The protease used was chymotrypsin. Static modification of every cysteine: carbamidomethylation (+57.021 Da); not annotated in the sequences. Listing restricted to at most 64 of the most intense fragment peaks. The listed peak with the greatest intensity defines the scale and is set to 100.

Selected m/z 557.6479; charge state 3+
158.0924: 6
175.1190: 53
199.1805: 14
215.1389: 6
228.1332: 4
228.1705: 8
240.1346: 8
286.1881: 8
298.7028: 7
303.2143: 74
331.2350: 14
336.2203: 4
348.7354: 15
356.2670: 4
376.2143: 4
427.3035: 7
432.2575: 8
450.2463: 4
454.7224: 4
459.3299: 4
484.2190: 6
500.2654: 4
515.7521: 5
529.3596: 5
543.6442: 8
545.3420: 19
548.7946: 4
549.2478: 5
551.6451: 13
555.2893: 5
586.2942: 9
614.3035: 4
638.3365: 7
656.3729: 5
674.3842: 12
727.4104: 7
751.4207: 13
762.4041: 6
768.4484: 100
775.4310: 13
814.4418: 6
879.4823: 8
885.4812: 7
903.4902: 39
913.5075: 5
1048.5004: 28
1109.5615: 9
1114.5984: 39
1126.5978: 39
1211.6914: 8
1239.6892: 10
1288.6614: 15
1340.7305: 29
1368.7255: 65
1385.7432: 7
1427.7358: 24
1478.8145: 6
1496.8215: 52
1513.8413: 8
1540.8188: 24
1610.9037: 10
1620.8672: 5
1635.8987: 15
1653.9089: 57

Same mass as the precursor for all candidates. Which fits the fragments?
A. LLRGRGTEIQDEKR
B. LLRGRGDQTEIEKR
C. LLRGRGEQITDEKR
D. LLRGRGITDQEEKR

B
b and y ions matched to peaks: 8 for A, 14 for B, 8 for C and 8 for D.

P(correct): 0.99
Peak annotations:
* 175.1190 = y1
* 303.2143 = y2
* 432.2575 = y3
* 545.3420 = y4
* 674.3842 = y5
* 775.4310 = y6
* 903.4902 = y7
* 1288.6614 = y11
* 298.7028 = b5 2+
* 768.4484 = b7
* 1126.5978 = b10
* 1239.6892 = b11
* 1368.7255 = b12
* 1496.8215 = b13
* 158.0924 = y1-NH3
* 286.1881 = y2-NH3
* 656.3729 = y5-H2O
* 885.4812 = y7-H2O
* 1427.7358 = y12-NH3
* 1540.8188 = y13-NH3
* 751.4207 = b7-NH3
* 376.2143 = b7-NH3 2+
* 879.4823 = b8-NH3
* 1109.5615 = b10-NH3
* 555.2893 = b10-NH3 2+
* 1478.8145 = b13-H2O
* 199.1805 = a2
* 1211.6914 = a11
* 1340.7305 = a12
* 551.6451 = p-H2O 3+